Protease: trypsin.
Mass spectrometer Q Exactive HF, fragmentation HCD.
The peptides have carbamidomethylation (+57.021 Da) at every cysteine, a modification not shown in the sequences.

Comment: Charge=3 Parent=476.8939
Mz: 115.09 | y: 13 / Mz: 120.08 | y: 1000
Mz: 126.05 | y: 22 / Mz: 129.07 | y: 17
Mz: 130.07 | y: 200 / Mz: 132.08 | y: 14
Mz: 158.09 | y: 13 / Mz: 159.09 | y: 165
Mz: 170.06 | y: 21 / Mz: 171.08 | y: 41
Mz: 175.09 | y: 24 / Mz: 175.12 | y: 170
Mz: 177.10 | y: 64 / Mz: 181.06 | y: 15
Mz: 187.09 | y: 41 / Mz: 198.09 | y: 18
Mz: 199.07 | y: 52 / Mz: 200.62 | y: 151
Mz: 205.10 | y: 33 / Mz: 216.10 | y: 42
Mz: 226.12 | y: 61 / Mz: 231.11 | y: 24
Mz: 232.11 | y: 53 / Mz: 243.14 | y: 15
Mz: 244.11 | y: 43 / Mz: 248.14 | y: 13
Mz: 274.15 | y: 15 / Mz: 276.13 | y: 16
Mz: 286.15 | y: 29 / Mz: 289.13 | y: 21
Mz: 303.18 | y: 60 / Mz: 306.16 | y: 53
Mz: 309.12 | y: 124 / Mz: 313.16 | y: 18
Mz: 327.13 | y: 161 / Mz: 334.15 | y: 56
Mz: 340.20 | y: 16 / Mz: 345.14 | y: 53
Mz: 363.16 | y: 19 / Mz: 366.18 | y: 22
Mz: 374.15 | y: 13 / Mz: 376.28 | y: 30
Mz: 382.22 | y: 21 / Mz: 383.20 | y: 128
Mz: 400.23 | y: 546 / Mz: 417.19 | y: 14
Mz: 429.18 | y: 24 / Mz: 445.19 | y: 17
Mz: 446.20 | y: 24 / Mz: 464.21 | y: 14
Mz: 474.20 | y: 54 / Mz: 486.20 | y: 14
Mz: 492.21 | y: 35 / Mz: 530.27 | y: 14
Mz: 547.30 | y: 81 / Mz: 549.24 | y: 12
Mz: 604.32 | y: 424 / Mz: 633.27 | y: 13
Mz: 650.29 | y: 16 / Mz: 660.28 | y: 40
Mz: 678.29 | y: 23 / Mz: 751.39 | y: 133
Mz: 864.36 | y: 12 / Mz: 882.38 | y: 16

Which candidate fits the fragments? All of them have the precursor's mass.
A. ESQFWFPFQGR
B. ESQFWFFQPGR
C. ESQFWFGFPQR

Candidate C, ESQFWFGFPQR. Ion matches (b and y): 6 for A, 6 for B and 12 for C.

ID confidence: firm
Fragment annotation: immonium F 120.08, y1-NH3 158.09, immonium W 159.09, y1 175.12, FG-CO internal 177.10, SQ-H2O internal 198.09, b2-H2O 199.07, y3++ 200.62, FG internal 205.10, SQ internal 216.10, PQ internal 226.12, QF-CO internal 248.14, y4++ 274.15, QF internal 276.13, y2-NH3 286.15, y2 303.18, FW-CO internal 306.16, b3-H2O 327.13, FW internal 334.15, b3 345.14, SQF internal 363.16, y3-H2O 382.22, y3-NH3 383.20, y3 400.23, a4 464.21, b4-H2O 474.20, b4 492.21, y4-NH3 530.27, y4 547.30, y5 604.32, a5 650.29, b5-H2O 660.28, b5 678.29, y6 751.39, b7-H2O 864.36, b7 882.38